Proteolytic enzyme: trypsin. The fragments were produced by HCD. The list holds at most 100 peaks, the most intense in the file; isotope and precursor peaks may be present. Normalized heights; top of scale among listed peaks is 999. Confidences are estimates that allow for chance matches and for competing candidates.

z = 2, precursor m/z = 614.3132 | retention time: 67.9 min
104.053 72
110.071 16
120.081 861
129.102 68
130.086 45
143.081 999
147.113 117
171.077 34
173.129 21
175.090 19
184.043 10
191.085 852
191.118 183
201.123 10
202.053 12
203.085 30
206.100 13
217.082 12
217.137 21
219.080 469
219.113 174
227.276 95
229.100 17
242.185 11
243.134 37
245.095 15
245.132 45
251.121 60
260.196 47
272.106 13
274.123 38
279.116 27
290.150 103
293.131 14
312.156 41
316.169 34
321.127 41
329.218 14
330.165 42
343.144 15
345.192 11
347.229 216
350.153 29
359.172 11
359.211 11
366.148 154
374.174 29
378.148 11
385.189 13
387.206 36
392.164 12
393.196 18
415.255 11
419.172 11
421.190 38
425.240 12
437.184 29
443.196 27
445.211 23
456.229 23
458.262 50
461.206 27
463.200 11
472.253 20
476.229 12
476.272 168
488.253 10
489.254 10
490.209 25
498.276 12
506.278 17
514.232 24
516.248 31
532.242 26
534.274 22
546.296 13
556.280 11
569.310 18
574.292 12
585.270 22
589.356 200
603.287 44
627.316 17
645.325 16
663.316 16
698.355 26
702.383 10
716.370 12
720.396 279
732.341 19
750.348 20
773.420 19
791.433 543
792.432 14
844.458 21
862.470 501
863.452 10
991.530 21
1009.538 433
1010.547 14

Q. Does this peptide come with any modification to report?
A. No, none.

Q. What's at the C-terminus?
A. Lysine, i.e. K.

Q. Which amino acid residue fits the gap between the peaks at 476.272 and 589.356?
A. Observed 113.084, residue mass 113.084, matched to leucine or isoleucine (L/I).

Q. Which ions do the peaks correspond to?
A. y1 +K at 147.113, y2 +L at 260.196, y3 +S at 347.229, y4 +E at 476.272, y5 +L at 589.356, y6 +M at 720.396, y7 +A at 791.433, y8 +A at 862.470, y9 +F at 1009.538, b2 +SM at 219.080, b3 +F at 366.148, b4 +A at 437.184, y1-H2O at 129.102, y1-NH3 at 130.086, y2-H2O at 242.185, y3-H2O at 329.218, y4-H2O at 458.262, y6-H2O at 702.383, y7-H2O at 773.420, y8-H2O at 844.458, y9-H2O at 991.530, b4-H2O at 419.172, b5-H2O at 490.209, a2 at 191.085, internal-AA at 143.081, internal-SL-CO at 173.129, internal-AM-CO at 175.090, internal-FA-CO at 191.118, internal-SL at 201.123, internal-AM at 203.085, internal-ES at 217.082, internal-ML-CO at 217.137, internal-FA at 219.113, internal-LE at 243.134, internal-ML at 245.132, internal-MF-CO at 251.121, internal-AAM at 274.123, internal-MF at 279.116, internal-FAA at 290.150, internal-LES-H2O at 312.156, internal-AML at 316.169, internal-LES at 330.165, internal-MFA at 350.153, internal-MLE at 374.174, internal-AAML at 387.206, internal-MFAA at 421.190, internal-AMLE at 445.211, internal-MLES at 461.206, M immonium at 104.053, F immonium at 120.081, y7 13C at 792.432, y9 13C at 1010.547

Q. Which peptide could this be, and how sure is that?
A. {"SMFAAMLESLK": "99%"}

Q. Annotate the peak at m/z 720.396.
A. For m/z 720.396, the assignment is y6: the last 6 residues (MLESLK), charge 1+.